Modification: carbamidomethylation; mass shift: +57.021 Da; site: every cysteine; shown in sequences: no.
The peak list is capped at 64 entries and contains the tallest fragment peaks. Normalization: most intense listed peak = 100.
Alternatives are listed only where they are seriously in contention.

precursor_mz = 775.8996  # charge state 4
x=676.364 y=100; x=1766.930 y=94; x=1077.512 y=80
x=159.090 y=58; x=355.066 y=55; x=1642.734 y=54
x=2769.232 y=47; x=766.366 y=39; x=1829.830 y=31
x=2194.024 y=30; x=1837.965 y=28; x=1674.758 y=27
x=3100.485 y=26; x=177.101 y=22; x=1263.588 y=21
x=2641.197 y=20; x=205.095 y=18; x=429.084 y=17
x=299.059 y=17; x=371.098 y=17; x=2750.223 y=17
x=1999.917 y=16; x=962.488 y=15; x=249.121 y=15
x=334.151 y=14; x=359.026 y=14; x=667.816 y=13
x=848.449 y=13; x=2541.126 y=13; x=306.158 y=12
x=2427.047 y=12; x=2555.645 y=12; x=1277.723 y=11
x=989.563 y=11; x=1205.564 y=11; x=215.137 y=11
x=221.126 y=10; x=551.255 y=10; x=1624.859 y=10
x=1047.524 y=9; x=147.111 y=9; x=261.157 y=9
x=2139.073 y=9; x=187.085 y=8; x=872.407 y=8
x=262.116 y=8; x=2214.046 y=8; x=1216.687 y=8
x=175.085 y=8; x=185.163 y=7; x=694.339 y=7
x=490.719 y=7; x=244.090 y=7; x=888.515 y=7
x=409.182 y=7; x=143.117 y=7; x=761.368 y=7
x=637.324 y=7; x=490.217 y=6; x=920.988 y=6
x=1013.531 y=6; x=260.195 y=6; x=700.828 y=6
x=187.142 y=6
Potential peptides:
* GITLHDEPVDWAAAGDHVNLTLVGMDIIK (99%)
PTMs: none | Precursor mass error: -0.2 ppm | Bond coverage: 15 of 28 | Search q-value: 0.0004 | Order not fixed by the main ion series: G1-D6, P8-V9, G15-V18, N19-L20, L22-V23, G24-D26
Fragment annotation:
147.111 → y1
260.195 → y2
187.142 → y3(2+)
676.364 → y6
888.515 → y8
989.563 → y9
1216.687 → y11
1624.859 → y15
848.449 → y16(2+)
1766.930 → y17
1837.965 → y18
2139.073 → y20
637.324 → b6
766.366 → b7
962.488 → b9
1077.512 → b10
1263.588 → b11
667.816 → b12(2+)
143.117 → a2
215.137 → internal-IT
244.090 → internal-AGD
409.182 → internal-GDHV
159.090 → immonium W

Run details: Sample from Mus musculus. The proteins underwent trypsin digestion. MS used: Q Exactive HF. Peaks come from MaxQuant's processed lists, in which most multiply charged fragments are given as 1+.